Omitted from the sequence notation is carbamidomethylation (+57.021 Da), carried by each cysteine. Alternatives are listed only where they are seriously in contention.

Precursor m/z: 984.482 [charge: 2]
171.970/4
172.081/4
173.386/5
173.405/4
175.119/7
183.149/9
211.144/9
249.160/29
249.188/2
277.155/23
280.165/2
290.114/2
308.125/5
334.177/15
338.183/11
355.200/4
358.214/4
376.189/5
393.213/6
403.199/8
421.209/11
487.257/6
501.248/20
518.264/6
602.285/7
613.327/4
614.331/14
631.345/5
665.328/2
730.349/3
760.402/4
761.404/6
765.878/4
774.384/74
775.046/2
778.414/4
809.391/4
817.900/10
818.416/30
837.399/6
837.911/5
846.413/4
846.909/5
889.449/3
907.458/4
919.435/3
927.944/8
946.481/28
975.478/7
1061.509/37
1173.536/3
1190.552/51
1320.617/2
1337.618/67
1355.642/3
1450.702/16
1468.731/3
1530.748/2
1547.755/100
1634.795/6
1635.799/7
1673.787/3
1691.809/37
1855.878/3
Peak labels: y1 = 175.119, y2 = 338.183, y3 = 501.248, y4 = 614.331, y5 = 761.404, y6 = 818.416, y7 = 946.481, y8 = 1061.509, y9 = 1190.552, y10 = 1337.618, y11 = 1450.702, y12 = 1547.755, y12++ = 774.384, y13 = 1634.795, y13++ = 817.900, y14 = 1691.809, y14++ = 846.413, y15++ = 927.944, b2 = 277.155, b3 = 334.177, b4 = 421.209, b5 = 518.264, b6 = 631.345, b7 = 778.414, b8 = 907.458, y13-NH3++ = 809.391, y14-H2O = 1673.787, y14-H2O++ = 837.399, y15-NH3++ = 919.435, b4-H2O = 403.199, b7-H2O = 760.402, b8-H2O = 889.449, a2 = 249.160, a4 = 393.213, p-H2O++ = 975.478, internal PL-CO = 183.149, internal PL = 211.144, internal YGS-H2O = 290.114, internal YGS = 308.125, internal GSPL = 355.200, internal PLF = 358.214, internal PLFE = 487.257, internal PLFED = 602.285, y14++ iso1 = 846.909, y13 iso1 = 1635.799
Top candidate: IYGSPLFEDQGFLYYR
Confidence: confident
Explained intensity: 92%
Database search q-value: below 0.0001
Source protein: Putative ABC transporter-binding protein (FEAC_27220, A0A0D8FQH5)
Organism: Ferrimicrobium acidiphilum
Neutral mass: 1966.949 Da
Residues whose order the peaks leave open: none

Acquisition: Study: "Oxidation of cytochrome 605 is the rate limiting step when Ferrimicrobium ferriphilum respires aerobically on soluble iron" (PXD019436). Sample from Ferrimicrobium acidiphilum DSM 19497. Experimental condition: run type: fraction series; strain: DSM 19497; material: cells; fraction: basic reverse phase fraction 01. For digestion, trypsin was used. Instrument used: Orbitrap Fusion. Fragmentation used: HCD.